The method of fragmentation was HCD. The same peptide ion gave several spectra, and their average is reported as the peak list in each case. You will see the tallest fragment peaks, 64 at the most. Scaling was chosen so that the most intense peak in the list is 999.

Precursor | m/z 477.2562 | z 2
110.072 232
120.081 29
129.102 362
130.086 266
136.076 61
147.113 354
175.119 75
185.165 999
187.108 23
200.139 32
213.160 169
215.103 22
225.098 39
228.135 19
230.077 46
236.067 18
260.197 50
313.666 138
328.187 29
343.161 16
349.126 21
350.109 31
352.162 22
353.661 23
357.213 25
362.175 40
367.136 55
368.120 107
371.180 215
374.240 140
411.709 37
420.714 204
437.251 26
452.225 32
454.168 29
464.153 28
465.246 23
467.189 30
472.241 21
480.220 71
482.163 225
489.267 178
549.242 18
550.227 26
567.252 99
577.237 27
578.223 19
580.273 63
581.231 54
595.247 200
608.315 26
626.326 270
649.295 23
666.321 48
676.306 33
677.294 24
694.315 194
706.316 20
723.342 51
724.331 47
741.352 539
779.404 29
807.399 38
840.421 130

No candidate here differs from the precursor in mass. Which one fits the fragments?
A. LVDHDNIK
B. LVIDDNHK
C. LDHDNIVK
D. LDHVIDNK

Choice A (LVDHDNIK). b and y ions matched in the spectrum: 16 for A, 7 for B, 5 for C and 6 for D.

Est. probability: 99%
Peak identities: y1 +K 147.113, y2 +I 260.197, y3 +N 374.240, y4 +D 489.267, y5 +H 626.326, y5^2+ 313.666, y6 +D 741.352, y6^2+ 371.180, y7 +V 840.421, y7^2+ 420.714, b2 +LV 213.160, b3 +D 328.187, b4 +H 465.246, b5 +D 580.273, b6 +N 694.315, b7 +I 807.399, y1-H2O 129.102, y1-NH3 130.086, y3-NH3 357.213, y4-NH3 472.241, y5-H2O 608.315, y6-H2O 723.342, y6-NH3 724.331, y6-H2O^2+ 362.175, y7-H2O^2+ 411.709, b6-H2O 676.306, b6-NH3 677.294, a2 185.165, a4 437.251, a6 666.321, a7 779.404, VD-CO internal 187.108, NI-CO internal 200.139, VD internal 215.103, NI internal 228.135, DN internal 230.077, DNI internal 343.161, VDH internal 352.162, HDN internal 367.136, DHD internal 368.120, VDHD internal 467.189, HDNI internal 480.220, DHDN internal 482.163, Imm-H 110.072